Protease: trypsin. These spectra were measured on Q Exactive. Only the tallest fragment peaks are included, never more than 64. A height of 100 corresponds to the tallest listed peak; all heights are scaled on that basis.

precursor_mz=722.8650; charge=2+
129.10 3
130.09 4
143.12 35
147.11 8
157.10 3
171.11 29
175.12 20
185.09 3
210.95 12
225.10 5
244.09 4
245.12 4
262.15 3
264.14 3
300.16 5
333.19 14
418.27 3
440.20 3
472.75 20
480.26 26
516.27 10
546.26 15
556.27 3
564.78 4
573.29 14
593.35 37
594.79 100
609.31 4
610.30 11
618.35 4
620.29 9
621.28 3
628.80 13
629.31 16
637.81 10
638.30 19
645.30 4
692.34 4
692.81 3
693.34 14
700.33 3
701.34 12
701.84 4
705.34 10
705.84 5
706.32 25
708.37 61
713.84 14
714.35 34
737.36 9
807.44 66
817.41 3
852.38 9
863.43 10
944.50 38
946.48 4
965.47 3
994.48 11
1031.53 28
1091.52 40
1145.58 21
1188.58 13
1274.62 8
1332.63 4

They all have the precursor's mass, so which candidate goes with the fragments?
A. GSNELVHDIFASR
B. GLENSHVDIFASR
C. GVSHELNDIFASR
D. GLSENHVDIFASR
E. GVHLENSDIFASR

B fits best.

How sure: almost certain, 99%
Annotated peaks:
143.12 → a2
171.11 → b2
175.12 → y1
225.10 → int(SH)
244.09 → int(EN)
245.12 → y2-NH3
262.15 → y2
300.16 → b3
333.19 → y3
472.75 → y8++
480.26 → y4
516.27 → y9++
564.78 → y10-NH3++
573.29 → y10++
593.35 → y5
610.30 → a6
628.80 → y11-H2O++
629.31 → y11-NH3++
637.81 → y11++
638.30 → b6
708.37 → y6
714.35 → p-NH3++
737.36 → b7
807.44 → y7
852.38 → b8
944.50 → y8
965.47 → b9
1031.53 → y9
1145.58 → y10
1274.62 → y11